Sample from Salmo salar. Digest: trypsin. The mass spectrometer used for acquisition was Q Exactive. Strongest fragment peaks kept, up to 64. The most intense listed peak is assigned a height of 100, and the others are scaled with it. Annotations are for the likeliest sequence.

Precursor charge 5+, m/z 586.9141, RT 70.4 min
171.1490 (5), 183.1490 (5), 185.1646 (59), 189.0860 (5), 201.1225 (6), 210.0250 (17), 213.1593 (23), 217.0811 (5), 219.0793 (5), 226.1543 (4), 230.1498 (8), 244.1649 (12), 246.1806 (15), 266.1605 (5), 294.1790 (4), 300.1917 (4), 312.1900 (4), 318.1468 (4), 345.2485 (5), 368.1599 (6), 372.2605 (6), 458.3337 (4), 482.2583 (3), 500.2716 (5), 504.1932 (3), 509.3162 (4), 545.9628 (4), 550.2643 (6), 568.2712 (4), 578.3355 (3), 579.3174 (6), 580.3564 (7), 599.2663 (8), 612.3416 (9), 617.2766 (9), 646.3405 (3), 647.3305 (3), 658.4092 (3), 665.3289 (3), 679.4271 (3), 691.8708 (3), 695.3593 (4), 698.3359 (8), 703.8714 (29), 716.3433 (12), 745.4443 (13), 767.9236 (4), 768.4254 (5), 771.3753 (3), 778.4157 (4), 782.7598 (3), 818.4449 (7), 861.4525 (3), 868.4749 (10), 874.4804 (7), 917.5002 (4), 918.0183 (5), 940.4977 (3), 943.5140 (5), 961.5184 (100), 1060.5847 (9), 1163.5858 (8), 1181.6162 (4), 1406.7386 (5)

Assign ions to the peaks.
m/z 244.16: y2 +PK
m/z 372.26: y3 +K
m/z 509.32: y4 +H
m/z 580.36: y5 +A
m/z 679.43: y6 +V
m/z 1181.62: y11
m/z 1406.74: y13 +PQ
m/z 703.87: y13^2
m/z 767.92: y14^2 +K
m/z 818.44: y15^2 +T
m/z 545.96: y15^3
m/z 917.50: y17^2 +VV
m/z 368.16: b3 +YGF
m/z 568.27: b5 +VT
m/z 665.33: b6 +P
m/z 778.42: b7 +L
m/z 226.15: y2-H2O
m/z 646.34: y12-H2O^2
m/z 695.36: y13-NH3^2
m/z 550.26: b5-H2O
m/z 861.45: b8-H2O
m/z 294.18: TPL-H2O internal
m/z 312.19: TPL internal
m/z 318.15: SMV internal
m/z 768.43: y14^2 iso1

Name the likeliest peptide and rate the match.
YGFVTPLTSMVVTKPQGETSQVAHKPK (near certain)
Probably co-isolated: LVSESAELVKV, 2+, precursor 587.34. Ions: b2 213.16, y2 246.18, b3 300.19, y3 345.25, y4 458.33, y6 658.41, b7 716.34, y7 745.44, y9 961.52, y10 1060.58